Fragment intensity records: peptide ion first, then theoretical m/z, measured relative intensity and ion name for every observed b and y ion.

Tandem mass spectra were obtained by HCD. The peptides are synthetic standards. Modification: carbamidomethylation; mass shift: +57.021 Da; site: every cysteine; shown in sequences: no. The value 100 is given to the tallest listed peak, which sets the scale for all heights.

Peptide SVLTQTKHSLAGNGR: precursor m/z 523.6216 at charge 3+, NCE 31
175.12	7	y1
187.11	35	b2
232.14	2	y2
300.19	6	b3
401.24	3	b4
403.20	9	y4
406.21	7	y8++
448.25	2	b8++
470.26	5	y9++
474.24	21	y5
491.77	5	b9++
520.78	10	y10++
584.81	14	y11++
587.33	10	y6
635.34	60	y12++
674.36	19	y7
691.88	100	y13++
741.41	2	y14++
811.42	17	y8
939.51	2	y9
1040.56	3	y10

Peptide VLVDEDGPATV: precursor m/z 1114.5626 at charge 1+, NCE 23
213.16	4	b2
312.23	3	b3
387.22	28	y4
427.26	4	b4
444.25	39	y5
556.30	8	b5
559.27	28	y6
671.32	45	b6
688.31	19	y7
728.35	40	b7
803.34	27	y8
825.40	5	b8
896.44	77	b9
902.41	18	y9
997.48	100	b10
1015.49	4	y10

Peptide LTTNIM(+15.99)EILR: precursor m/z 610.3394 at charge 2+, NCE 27
175.12	16	y1
215.14	36	b2
288.20	19	y2
395.73	7	y6++
401.29	9	y3
430.23	12	b4
452.75	8	y7++
503.27	41	y8++
530.33	21	y4
543.31	9	b5
553.80	21	y9++
677.37	78	y5
690.35	1	b6
790.45	46	y6
819.39	2	b7
904.49	49	y7
932.48	3	b8
1005.54	100	y8
1106.59	22	y9

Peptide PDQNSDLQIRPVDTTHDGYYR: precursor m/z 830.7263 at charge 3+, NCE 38
175.12	29	y1
213.09	34	b2
338.18	3	y2
341.15	14	b3
405.68	4	y6++
455.19	6	b4
558.27	100	y4
657.25	3	b6
662.30	4	y11++
673.29	14	y5
740.35	5	y12++
796.89	8	y13++
810.35	9	y6
860.92	7	y14++
911.40	5	y7
917.47	28	y15++
974.98	8	y16++
1012.45	30	y8
1018.50	11	y17++
1075.52	10	y18++
1127.48	5	y9
1139.55	7	y19++
1197.06	7	y20++
1323.60	23	y11
1478.72	3	b13
1592.78	2	y13

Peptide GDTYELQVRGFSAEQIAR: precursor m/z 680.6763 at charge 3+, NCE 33
173.06	4	b2
175.12	9	y1
246.16	2	y2
274.10	10	b3
359.24	1	y3
487.30	7	y4
567.80	10	y10++
616.34	3	y5
617.34	16	y11++
681.37	45	y12++
687.38	5	y6
737.91	68	y13++
774.41	10	y7
802.43	100	y14++
883.96	48	y15++
921.48	1	y8
934.49	13	y16++
978.50	9	y9